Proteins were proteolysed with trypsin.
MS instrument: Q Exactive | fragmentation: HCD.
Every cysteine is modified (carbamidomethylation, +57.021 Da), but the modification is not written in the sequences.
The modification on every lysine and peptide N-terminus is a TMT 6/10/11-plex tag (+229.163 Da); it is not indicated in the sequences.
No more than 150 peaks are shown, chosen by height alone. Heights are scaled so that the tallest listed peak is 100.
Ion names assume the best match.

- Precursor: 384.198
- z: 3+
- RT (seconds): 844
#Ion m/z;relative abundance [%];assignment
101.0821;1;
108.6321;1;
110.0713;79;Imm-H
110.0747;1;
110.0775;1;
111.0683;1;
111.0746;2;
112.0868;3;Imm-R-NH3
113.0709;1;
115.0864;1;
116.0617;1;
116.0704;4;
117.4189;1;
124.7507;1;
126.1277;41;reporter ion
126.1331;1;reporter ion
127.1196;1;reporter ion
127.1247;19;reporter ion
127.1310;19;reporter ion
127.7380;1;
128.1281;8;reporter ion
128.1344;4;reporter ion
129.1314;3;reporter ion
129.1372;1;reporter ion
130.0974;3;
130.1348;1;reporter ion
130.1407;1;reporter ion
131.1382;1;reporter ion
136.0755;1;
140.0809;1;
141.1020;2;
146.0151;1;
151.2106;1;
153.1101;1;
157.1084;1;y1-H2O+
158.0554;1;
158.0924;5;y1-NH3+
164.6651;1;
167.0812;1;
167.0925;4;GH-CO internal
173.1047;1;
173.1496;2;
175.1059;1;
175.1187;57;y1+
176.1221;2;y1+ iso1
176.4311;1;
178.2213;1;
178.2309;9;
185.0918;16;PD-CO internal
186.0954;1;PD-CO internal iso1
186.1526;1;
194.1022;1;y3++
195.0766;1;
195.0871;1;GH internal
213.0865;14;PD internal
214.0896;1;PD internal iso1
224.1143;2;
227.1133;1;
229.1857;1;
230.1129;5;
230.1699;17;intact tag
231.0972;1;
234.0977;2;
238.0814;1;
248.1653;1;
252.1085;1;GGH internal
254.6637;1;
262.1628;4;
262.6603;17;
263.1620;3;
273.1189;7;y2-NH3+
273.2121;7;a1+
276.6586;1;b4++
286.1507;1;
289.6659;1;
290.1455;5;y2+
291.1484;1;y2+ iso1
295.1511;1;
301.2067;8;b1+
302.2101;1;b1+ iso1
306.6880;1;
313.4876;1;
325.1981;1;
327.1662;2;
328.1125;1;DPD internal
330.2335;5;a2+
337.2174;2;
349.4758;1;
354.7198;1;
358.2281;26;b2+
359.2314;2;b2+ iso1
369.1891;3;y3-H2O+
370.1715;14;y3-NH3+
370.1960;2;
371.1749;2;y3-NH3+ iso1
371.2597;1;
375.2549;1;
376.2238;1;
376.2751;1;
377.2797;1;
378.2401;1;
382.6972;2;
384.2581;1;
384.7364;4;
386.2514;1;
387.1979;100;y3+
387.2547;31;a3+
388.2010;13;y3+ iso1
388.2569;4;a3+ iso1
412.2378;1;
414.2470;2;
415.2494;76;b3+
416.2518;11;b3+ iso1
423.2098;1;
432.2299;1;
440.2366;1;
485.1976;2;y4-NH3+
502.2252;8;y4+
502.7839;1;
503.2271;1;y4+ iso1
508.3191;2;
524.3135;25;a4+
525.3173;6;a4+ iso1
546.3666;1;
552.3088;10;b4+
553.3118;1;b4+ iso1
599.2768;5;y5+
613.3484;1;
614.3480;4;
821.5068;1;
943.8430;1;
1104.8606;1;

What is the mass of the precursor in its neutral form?
1149.572 Da [(m/z − 1.00728) × 3].

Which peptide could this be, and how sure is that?
1. AGGHPDPDR: 0.99

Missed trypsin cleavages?
The peptide contains none.

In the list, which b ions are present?
b1, b2, b3 and b4.

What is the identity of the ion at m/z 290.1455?
At m/z 290.1455 the ion is y2+, which denotes the last 2 residues (DR), charge 1+.

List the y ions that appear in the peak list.
y1, y2, y3, y4 and y5.